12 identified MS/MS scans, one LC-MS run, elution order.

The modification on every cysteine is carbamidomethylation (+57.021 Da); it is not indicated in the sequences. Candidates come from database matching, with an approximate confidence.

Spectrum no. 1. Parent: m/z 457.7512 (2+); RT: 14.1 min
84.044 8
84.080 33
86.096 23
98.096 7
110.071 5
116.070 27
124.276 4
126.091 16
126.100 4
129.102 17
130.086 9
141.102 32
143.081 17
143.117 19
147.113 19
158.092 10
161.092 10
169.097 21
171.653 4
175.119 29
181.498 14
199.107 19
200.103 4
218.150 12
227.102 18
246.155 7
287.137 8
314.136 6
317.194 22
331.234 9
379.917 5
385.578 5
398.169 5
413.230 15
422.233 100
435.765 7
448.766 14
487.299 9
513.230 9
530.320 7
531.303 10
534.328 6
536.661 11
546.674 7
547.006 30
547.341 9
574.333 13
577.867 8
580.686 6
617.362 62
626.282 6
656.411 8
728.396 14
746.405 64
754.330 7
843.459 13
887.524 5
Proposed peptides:
#1 APESAQLAK (0.99)
Annotation: y8(2+) at 422.233 | y7 at 746.405 | y6 at 617.362 | immonium K-NH3 at 84.080 | a2 at 141.102 | immonium L/I at 86.096 | b2 at 169.097 | y1 at 147.113 | PE-CO internal at 199.107 | PE internal at 227.102 | y1-H2O at 129.102 | y8-H2O(2+) at 413.230 | y7-H2O at 728.396 | y8 at 843.459 | y2 at 218.150 | y1-NH3 at 130.086 | PESAQ internal at 513.230 | y3 at 331.234 | immonium E-H2O at 84.044 | SAQ internal at 287.137 | PES internal at 314.136 | AQ internal at 200.103

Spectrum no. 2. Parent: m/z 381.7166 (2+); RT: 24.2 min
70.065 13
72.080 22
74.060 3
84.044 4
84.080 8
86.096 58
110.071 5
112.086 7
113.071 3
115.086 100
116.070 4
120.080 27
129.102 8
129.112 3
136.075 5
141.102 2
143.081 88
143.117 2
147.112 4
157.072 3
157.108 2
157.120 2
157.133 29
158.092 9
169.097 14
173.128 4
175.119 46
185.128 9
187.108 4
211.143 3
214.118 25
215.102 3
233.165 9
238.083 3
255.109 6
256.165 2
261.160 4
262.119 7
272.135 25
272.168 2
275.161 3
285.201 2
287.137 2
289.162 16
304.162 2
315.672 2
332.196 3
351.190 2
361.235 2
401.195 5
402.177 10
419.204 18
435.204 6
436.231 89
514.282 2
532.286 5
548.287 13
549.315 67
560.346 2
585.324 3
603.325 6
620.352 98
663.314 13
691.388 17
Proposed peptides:
#1 AAALFNR (0.99)
Annotation: a2 at 115.086 | y5 at 620.352 | y3 at 436.231 | b2 at 143.081 | y4 at 549.315 | immonium L/I at 86.096 | y1 at 175.119 | AL-CO internal at 157.133 | immonium F at 120.080 | y2-NH3 at 272.135 | b3 at 214.118 | y3-NH3 at 419.204 | y6 at 691.388 | y2 at 289.162 | AL internal at 185.128 | y1-NH3 at 158.092 | LF-CO internal at 233.165 | FN internal at 262.119 | immonium R-NH3 at 112.086 | y5-NH3 at 603.325 | y4-NH3 at 532.286 | LF internal at 261.160 | y4(2+) at 275.161 | ALF internal at 332.196 | immonium R at 129.112 | y1-H2O at 157.108 | AAL internal at 256.165

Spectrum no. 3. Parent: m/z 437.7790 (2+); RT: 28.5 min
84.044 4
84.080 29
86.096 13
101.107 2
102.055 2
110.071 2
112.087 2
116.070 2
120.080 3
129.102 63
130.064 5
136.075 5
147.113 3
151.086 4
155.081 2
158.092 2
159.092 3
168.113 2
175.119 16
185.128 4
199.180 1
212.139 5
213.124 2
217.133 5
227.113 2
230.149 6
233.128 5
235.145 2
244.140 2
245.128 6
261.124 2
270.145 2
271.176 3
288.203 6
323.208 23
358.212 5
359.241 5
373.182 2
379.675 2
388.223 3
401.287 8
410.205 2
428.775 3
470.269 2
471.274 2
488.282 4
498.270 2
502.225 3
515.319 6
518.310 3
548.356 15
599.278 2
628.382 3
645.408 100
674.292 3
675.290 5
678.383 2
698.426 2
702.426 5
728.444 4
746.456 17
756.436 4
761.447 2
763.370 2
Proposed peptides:
#1 KTPFIIR (0.99)
Annotation: y5 at 645.408 | immonium K-NH3 at 84.080 | y5(2+) at 323.208 | y6 at 746.456 | y1 at 175.119 | y4 at 548.356 | immonium L/I at 86.096 | y3 at 401.287 | y2 at 288.203 | b2 at 230.149 | PF internal at 245.128 | PFI internal at 358.212 | b2-H2O at 212.139 | PF-CO internal at 217.133 | y6-H2O at 728.444 | y5-NH3 at 628.382 | y2-NH3 at 271.176 | precursor-H2O(2+) at 428.775 | immonium F at 120.080 | a1 at 101.107 | b2-NH3 at 213.124 | y1-NH3 at 158.092 | immonium R-NH3 at 112.087

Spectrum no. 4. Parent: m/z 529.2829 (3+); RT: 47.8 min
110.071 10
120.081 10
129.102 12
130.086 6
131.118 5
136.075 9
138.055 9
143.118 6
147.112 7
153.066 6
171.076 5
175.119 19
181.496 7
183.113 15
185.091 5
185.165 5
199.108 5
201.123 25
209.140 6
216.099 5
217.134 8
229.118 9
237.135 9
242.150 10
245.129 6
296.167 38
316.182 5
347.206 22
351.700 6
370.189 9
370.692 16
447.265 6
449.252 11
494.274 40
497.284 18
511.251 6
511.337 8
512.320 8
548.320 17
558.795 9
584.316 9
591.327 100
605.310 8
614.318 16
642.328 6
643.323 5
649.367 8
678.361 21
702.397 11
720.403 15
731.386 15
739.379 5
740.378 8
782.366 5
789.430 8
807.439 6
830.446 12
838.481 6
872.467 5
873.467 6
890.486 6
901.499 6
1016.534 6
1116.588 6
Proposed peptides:
#1 TPIHVTASTSPFATR (0.99)
Annotation: y5 at 591.327 | y4 at 494.274 | y5(2+) at 296.167 | VT internal at 201.123 | y3 at 347.206 | y6 at 678.361 | y1 at 175.119 | b5 at 548.320 | VT-H2O internal at 183.113 | b7 at 720.403 | b4 at 449.252 | b7-H2O at 702.397 | immonium F at 120.081 | immonium H at 110.071 | HV internal at 237.135 | b8-H2O at 789.430 | PF-CO internal at 217.134 | b6 at 649.367 | HV-CO internal at 209.140 | y10-NH3(2+) at 511.251 | b8 at 807.439 | PF internal at 245.129 | b9-H2O at 890.486 | b7-H2O(2+) at 351.700 | b2 at 199.108 | SP internal at 185.091 | b6-H2O(2+) at 316.182

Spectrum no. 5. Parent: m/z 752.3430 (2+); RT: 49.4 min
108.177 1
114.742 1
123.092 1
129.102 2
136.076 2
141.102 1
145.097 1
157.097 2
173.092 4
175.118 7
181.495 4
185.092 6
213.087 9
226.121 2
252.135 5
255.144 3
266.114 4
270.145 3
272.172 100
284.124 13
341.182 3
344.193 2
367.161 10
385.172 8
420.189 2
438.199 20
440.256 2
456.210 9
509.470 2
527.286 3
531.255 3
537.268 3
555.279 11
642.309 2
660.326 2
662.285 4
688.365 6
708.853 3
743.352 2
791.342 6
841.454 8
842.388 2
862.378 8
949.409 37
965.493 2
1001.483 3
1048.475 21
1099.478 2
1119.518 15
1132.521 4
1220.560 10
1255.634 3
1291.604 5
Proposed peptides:
#1 DPATAVSAEMGSDPR (0.99)
Annotation: y2 at 272.172 | y9 at 949.409 | y10 at 1048.475 | b5-H2O at 438.199 | y11 at 1119.518 | b3 at 284.124 | b6 at 555.279 | y12 at 1220.560 | b4-H2O at 367.161 | b5 at 456.210 | b2 at 213.087 | b4 at 385.172 | y8 at 862.378 | y1 at 175.118 | y7 at 791.342 | a2 at 185.092 | PAT-H2O internal at 252.135 | y13 at 1291.604 | y6 at 662.285 | b3-H2O at 266.114 | AT internal at 173.092 | b6-H2O at 537.268 | a6 at 527.286 | y5 at 531.255 | PATA internal at 341.182 | PAT internal at 270.145 | y2-NH3 at 255.144 | b7 at 642.309 | b12-H2O at 1099.478 | b9 at 842.388 | AT-CO internal at 145.097

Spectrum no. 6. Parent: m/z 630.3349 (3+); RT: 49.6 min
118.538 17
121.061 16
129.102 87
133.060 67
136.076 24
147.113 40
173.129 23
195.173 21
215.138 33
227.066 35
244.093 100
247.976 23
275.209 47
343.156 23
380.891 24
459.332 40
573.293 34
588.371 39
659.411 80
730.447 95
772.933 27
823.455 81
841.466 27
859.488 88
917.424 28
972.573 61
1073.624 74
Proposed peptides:
#1 DQTEDKVTLEAAEAIKK (0.99)
Annotation: b2 at 244.093 | y7 at 730.447 | y8 at 859.488 | y1-H2O at 129.102 | y15(2+) at 823.455 | y6 at 659.411 | y10 at 1073.624 | y9 at 972.573 | y2 at 275.209 | y4 at 459.332 | y1 at 147.113 | y5 at 588.371 | b2-NH3 at 227.066 | TL internal at 215.138 | b8 at 917.424 | y14(2+) at 772.933

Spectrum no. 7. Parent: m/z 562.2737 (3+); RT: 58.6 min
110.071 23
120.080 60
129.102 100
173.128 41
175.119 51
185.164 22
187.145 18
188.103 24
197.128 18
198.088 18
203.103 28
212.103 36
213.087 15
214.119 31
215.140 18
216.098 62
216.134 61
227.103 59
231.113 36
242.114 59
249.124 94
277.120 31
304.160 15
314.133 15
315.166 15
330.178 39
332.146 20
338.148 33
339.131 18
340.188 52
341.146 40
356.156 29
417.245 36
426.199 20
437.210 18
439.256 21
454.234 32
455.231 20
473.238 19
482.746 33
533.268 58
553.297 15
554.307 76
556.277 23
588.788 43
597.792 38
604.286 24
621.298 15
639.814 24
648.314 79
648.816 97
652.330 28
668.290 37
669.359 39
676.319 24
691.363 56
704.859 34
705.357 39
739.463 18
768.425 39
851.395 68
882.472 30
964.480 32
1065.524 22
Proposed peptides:
#1 EFLTETLCHHLER (0.99)
Annotation: y10(2+) isotope at 648.816 | a2 at 249.124 | y10(2+) at 648.314 | y4 at 554.307 | y6 at 851.395 | immonium F at 120.080 | y8(2+) at 533.268 | y5 at 691.363 | y1 at 175.119 | y9-H2O(2+) at 588.788 | y11(2+) isotope at 705.357 | y9(2+) at 597.792 | y3 at 417.245 | y11(2+) at 704.859 | y7(2+) at 482.746 | y7 at 964.480 | b2 at 277.120 | precursor-H2O(3+) at 556.277 | immonium H at 110.071 | y8 at 1065.524 | y6(2+) at 426.199 | TET internal at 332.146 | b4-H2O at 473.238 | TET-H2O internal at 314.133 | y2 at 304.160

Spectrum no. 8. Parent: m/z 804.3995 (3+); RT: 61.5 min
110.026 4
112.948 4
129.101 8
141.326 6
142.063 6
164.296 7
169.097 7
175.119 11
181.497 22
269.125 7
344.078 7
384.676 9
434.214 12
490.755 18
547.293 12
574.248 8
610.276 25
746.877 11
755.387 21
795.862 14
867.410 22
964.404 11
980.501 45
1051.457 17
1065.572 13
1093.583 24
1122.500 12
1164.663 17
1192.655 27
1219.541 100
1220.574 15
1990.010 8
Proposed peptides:
#1 RCEQPPVLIVPASGSEEACGVR (0.90)
Annotation: y12 at 1219.541 | b8 at 980.501 | b10 at 1192.655 | y12(2+) at 610.276 | b9 at 1093.583 | b7 at 867.410 | b8(2+) at 490.755 | y10 at 1051.457 | a10 at 1164.663 | y11 at 1122.500 | b7(2+) at 434.214 | b9(2+) at 547.293 | y1 at 175.119 | y9 at 964.404 | b6(2+) at 384.676 | b4 at 574.248 | PA internal at 169.097

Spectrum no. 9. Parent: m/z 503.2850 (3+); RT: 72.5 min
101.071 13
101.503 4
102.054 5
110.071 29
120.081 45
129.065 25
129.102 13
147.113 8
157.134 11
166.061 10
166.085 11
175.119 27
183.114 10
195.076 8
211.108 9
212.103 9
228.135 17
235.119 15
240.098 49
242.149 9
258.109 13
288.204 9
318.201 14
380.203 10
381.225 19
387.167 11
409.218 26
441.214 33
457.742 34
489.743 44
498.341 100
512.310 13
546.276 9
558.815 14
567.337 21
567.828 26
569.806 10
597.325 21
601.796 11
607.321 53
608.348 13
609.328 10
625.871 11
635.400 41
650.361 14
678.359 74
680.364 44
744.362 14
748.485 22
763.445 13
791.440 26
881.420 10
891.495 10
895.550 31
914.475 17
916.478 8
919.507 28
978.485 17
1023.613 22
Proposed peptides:
#1 EQVQQFLHPLLR (0.99)
Annotation: y4 at 498.341 | b2-H2O at 240.098 | immonium F at 120.081 | y5 at 635.400 | y7 at 895.550 | immonium H at 110.071 | y1 at 175.119 | y9-NH3(2+) at 567.828 | y6 at 748.485 | y8 at 1023.613 | y5(2+) at 318.201 | b2 at 258.109 | immonium Q at 101.071 | y8(2+) at 512.310 | y10(2+) at 625.871 | y2 at 288.204 | a1 at 102.054

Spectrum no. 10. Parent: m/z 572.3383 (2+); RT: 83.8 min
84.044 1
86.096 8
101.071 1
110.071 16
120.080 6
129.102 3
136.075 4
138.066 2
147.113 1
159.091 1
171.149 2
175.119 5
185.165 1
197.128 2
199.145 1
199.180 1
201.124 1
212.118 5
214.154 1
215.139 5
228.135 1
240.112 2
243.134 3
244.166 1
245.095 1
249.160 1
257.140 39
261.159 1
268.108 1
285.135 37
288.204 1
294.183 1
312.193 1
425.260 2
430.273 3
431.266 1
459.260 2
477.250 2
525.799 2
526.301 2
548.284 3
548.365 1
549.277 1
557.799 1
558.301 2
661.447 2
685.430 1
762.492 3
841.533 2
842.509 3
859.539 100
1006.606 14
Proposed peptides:
#1 HFPTLFLLR (0.99)
Annotation: y7 at 859.539 | a2 at 257.140 | b2 at 285.135 | immonium H at 110.071 | y8 at 1006.606 | immonium L/I at 86.096 | immonium F at 120.080 | y1 at 175.119 | TL internal at 215.139 | y7-NH3 at 842.509 | y6 at 762.492 | y7(2+) at 430.273 | TL-H2O internal at 197.128 | y7-H2O at 841.533 | FPTL internal at 459.260 | y5 at 661.447 | y2 at 288.204 | LF internal at 261.159 | PTL internal at 312.193 | PTL-H2O internal at 294.183 | PTLFLL internal at 685.430

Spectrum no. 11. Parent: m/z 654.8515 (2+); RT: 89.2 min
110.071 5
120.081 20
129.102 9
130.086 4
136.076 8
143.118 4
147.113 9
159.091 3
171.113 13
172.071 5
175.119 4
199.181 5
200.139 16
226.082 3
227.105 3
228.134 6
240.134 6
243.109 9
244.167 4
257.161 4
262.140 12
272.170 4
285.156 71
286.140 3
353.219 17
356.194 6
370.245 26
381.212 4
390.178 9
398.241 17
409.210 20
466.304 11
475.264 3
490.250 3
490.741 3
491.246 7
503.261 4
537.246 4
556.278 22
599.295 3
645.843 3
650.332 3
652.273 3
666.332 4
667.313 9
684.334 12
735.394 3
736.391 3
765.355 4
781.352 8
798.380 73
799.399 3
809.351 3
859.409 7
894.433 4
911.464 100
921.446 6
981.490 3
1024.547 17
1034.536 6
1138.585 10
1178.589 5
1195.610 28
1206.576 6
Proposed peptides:
#1 LGNIINQFFDK (0.99)
Annotation: y7 at 911.464 | y6 at 798.380 | b3 at 285.156 | y10 at 1195.610 | a4 at 370.245 | y4 at 556.278 | immonium F at 120.081 | y3 at 409.210 | y8 at 1024.547 | b4 at 398.241 | NI-CO internal at 200.139 | b2 at 171.113 | y5 at 684.334 | y2 at 262.140 | y9 at 1138.585 | NQF internal at 390.178 | y1 at 147.113 | NQ internal at 243.109 | y5-NH3 at 667.313 | y1-H2O at 129.102 | y6-NH3 at 781.352 | INQ internal at 356.194 | NI internal at 228.134 | GN internal at 172.071 | y10-NH3 at 1178.589 | y1-NH3 at 130.086 | y7-NH3 at 894.433 | y5-H2O at 666.332 | NQFF internal at 537.246 | INQF internal at 503.261 | a2 at 143.118 | b4-NH3 at 381.212 | a3 at 257.161 | precursor-H2O(2+) at 645.843

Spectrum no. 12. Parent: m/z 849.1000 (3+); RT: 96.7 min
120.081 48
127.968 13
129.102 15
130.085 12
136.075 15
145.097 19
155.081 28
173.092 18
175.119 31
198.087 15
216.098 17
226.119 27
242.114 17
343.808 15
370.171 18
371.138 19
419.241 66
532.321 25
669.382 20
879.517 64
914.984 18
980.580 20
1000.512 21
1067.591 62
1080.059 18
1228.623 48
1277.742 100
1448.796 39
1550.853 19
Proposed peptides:
#1 ATAGSASTAMFTGNPLSTPLHLPFR (0.90)
Annotation: y11 at 1277.742 | y3 at 419.241 | y7 at 879.517 | y9 at 1067.591 | immonium F at 120.081 | y24-H2O(2+) at 1228.623 | y13 at 1448.796 | y1 at 175.119 | b2-H2O at 155.081 | b3-H2O at 226.119 | y4 at 532.321 | y18(2+) at 1000.512 | y5 at 669.382 | y8 at 980.580 | a2 at 145.097 | b5-H2O at 370.171 | b2 at 173.092 | AGS internal at 216.098 | AGS-H2O internal at 198.087

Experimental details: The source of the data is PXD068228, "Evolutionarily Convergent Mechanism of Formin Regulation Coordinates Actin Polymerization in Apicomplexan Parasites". The sample under study is from Toxoplasma gondii ME49. Sample details: strain: ME49; extract: in-gel tryptic digest. The protein sample was treated with trypsin for digestion. MS used: Orbitrap Eclipse.